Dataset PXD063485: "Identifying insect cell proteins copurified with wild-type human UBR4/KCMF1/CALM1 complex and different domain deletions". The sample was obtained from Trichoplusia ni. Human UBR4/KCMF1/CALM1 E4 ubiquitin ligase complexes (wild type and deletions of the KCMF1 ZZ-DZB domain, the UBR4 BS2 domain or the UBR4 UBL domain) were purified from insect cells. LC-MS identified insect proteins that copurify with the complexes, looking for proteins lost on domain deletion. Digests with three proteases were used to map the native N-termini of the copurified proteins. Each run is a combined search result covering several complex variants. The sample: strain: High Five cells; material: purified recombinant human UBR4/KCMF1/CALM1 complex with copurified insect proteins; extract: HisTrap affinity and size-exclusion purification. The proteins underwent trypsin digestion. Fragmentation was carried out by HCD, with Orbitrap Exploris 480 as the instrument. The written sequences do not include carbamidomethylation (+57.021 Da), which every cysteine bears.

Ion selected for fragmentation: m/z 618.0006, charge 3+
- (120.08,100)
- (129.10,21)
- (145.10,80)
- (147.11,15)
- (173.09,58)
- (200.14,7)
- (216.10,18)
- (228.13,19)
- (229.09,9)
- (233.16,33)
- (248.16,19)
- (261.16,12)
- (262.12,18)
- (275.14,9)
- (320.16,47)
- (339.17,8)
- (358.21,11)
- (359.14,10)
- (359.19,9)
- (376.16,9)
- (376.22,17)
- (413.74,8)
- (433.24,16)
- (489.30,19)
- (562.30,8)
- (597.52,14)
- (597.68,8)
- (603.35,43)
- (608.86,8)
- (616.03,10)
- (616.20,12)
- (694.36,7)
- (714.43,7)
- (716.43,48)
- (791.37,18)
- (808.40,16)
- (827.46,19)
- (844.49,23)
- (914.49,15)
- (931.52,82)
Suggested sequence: TAFIFNNLSQLNLQTK
Chance of being right: 0.99
Mods: none | Theoretical neutral mass: 1850.9890 Da | Error: -4.9 ppm | Bonds covered: 13 of 15 | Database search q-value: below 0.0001 | Taxon: Trichoplusia ni | Residues whose order the peaks leave open: T1-A2, F5-N6
Fragment matches:
120.08  F immonium
129.10  y(1)-H2O
145.10  a(2)
147.11  y(1)
173.09  b(2)
200.14  int. NL-CO
216.10  int. SQ
228.13  int. NL
229.09  int. NN
233.16  int. FI-CO
248.16  y(2)
261.16  int. FI
262.12  int. FN
320.16  b(3)
358.21  y(3)-H2O
359.19  y(3)-NH3
376.16  int. FNN
376.22  y(3)
413.74  y(7)-H2O++
433.24  b(4)
489.30  y(4)
562.30  b(5)-H2O
603.35  y(5)
694.36  b(6)
716.43  y(6)
791.37  b(7)-NH3
808.40  b(7)
827.46  y(7)-NH3
844.49  y(7)
914.49  y(8)-NH3
931.52  y(8)